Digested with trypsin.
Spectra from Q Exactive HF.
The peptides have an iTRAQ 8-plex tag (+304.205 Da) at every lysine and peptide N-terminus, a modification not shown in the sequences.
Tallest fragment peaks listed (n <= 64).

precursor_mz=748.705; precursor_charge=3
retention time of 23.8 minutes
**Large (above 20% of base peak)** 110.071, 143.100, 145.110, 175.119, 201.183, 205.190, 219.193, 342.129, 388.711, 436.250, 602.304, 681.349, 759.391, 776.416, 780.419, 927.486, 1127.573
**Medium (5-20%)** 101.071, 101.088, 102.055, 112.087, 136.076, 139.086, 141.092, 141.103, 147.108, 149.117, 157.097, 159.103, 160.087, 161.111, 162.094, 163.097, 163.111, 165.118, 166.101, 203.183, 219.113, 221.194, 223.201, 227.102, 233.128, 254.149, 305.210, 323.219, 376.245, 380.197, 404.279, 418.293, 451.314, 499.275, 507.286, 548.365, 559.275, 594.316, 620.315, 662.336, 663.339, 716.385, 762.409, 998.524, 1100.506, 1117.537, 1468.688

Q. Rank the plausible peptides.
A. MASSVFAEPEDPYANRR [99%]

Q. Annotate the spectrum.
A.
  388.711 y6++
  175.119 y1
  776.416 y6
  436.250 b1
  780.419 b5
  927.486 b6
  759.391 y6-NH3
  681.349 b4
  602.304 int PYANR
  1127.573 b8
  342.129 int PED
  663.339 b4-H2O
  305.210 intact tag
  998.524 b7
  507.286 b2
  1100.506 y9-NH3
  762.409 b5-H2O
  112.087 Imm-R-NH3
  499.275 y4-NH3
  559.275 y9++
  594.316 b3
  380.197 y6-NH3++
  219.113 int FA
  102.055 Imm-E
  1117.537 y9
  662.336 y5-NH3
  1468.688 b11
  136.076 Imm-Y
  227.102 int EP

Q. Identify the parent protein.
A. Jupiter microtubule associated homolog 1a (A0A3Q1FV77), residues 46 to 62.

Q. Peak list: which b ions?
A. b1, b2, b3, b4, b5, b6, b7, b8 and b11.

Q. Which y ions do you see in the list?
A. y1, y6 and y9.

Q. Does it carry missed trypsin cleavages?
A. Yes, 1; the enzyme did not cut after R16.